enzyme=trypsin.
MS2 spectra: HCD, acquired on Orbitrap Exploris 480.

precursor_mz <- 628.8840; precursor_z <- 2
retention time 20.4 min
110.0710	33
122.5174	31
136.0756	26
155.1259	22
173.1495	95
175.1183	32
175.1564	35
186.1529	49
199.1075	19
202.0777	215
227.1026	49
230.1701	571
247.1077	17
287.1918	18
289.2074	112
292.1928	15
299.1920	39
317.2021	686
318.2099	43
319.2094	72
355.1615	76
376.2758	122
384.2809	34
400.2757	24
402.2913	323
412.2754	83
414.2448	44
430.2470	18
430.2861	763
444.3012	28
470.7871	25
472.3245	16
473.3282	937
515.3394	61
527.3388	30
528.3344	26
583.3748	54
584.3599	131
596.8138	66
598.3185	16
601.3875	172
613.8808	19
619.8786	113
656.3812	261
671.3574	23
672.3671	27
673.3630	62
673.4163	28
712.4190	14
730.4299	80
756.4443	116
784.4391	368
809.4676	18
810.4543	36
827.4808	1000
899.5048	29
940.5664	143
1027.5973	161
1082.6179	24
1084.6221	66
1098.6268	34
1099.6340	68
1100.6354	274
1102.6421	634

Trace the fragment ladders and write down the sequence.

Precursor m/z 628.8840 at 2+ works out to 1255.753 Da neutral mass.

y series | from C-terminus | start H2O + H+ (19.018):
y1 376.2758: +357.2580 = K(+229.16)
y2 473.3282: +97.0524 = P
y3 601.3875: +128.0593 = Q
y4 730.4299: +129.0424 = E
y5 827.4808: +97.0509 = P
y6 940.5664: +113.0856 = L/I
Step from the last y ion to MH+: 316.19 = S with the terminal +229.16

b ladder, read from the N-terminal end, beginning with a proton (1.007):
b1 317.2021: +316.1948 = S with the terminal +229.16
b2 430.2861: +113.0840 = L/I
b3 527.3388: +97.0527 = P
b4 656.3812: +129.0424 = E
b5 784.4391: +128.0579 = Q
Difference between MH+ less water and the last b ion: 454.31 = a mass that would fit K(+229.16) + P

Answer: the peptide is (+229.16)-SLPEQPK(+229.16), with calculated mass 1255.754 Da. The ladders do not distinguish L from I.

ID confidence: near certain
Identified fragments: y1 at 376.2758 | y2 at 473.3282 | y3 at 601.3875 | y4 at 730.4299 | y5 at 827.4808 | y5^2 at 414.2448 | y6 at 940.5664 | y6^2 at 470.7871 | b1 at 317.2021 | b2 at 430.2861 | b3 at 527.3388 | b4 at 656.3812 | b5 at 784.4391 | y3-H2O at 583.3748 | y3-NH3 at 584.3599 | y4-H2O at 712.4190 | y5-H2O at 809.4676 | y5-NH3 at 810.4543 | b2-H2O at 412.2754 | a1 at 289.2074 | a2 at 402.2913 | a5 at 756.4443 | precursor-H2O^2 at 619.8786 | int. PE-CO at 199.1075 | int. PE at 227.1026 | int. PEQ at 355.1615 | intact tag at 230.1701